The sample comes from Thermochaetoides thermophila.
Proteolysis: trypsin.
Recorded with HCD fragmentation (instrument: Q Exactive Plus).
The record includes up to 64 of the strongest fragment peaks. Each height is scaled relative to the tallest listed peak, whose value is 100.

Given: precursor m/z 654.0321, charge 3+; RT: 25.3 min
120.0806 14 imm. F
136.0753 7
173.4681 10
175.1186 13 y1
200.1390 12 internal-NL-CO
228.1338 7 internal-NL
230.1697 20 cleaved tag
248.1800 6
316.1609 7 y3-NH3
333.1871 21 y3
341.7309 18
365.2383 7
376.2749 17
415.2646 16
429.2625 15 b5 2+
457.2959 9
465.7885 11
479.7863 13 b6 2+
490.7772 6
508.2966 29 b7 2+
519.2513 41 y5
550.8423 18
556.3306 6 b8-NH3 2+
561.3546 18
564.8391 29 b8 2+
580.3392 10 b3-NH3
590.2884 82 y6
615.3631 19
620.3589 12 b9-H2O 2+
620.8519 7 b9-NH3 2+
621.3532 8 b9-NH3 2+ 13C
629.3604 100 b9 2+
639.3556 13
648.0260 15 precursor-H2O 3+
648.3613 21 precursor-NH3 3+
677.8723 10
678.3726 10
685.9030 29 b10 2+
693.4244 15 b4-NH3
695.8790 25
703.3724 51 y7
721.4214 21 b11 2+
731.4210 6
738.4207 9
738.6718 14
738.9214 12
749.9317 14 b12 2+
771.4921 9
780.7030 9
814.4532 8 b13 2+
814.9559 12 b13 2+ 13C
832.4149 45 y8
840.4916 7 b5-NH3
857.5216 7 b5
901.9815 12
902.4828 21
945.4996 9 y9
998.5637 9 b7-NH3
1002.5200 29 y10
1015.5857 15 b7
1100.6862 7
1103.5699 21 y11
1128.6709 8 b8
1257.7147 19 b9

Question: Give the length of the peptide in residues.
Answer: Peptide length = 16 residues.

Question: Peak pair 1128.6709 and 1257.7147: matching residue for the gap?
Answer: The difference is 129.0438, which corresponds to glutamate (E), residue mass 129.0426.

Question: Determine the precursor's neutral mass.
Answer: 1959.074 Da, i.e. (m/z − 1.00728) × 3.

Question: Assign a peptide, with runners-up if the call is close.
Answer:
1. (+229.16)-RPNLFTGLEIAGETGR 0.99

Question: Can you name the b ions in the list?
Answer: b5, b6, b7, b8, b9, b10, b11, b12 and b13.

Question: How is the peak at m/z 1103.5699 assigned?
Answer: At m/z 1103.5699: y11, corresponding to the last 11 residues (TGLEIAGETGR), charge 1+.